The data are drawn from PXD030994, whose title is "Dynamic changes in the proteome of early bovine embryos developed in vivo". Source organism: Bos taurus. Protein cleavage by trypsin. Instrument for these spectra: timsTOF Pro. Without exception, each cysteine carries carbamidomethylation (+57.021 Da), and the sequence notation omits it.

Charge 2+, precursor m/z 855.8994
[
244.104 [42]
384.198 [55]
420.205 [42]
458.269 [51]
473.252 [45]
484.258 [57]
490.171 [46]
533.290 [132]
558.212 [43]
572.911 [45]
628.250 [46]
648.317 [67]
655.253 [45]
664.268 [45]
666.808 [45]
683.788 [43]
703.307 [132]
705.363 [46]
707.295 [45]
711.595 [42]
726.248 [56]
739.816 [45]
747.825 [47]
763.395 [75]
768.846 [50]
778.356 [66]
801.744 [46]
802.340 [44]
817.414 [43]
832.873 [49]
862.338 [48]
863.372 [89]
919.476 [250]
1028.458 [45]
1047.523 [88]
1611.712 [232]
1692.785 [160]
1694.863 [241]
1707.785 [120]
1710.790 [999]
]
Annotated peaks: 420.21 y4 | 533.29 y5 +L | 648.32 y6 +D | 919.48 y9 +ASL | 1047.52 y10 +Q | 1611.71 y15 | 664.27 b6 | 863.37 b8 +QA | 768.85 y14-H2O^2+ | 1710.79 precursor
Peptide call: VGWSSM(ox)QASLDLGTDK (prob. 90%)
Mods: oxidation on M6
Calculated mass: 1709.7931 Da
Precursor mass error: -5.1 ppm
Matched intensity: 51%
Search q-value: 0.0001
Source protein: ATP-dependent RNA helicase DDX1 (DDX1, Q0IIK5)
Protein positions: 147-162
Organism: Bos taurus
Measured neutral mass: 1709.784 Da
Order not fixed by the main ion series: G2-M6, S9-L10, G13-K16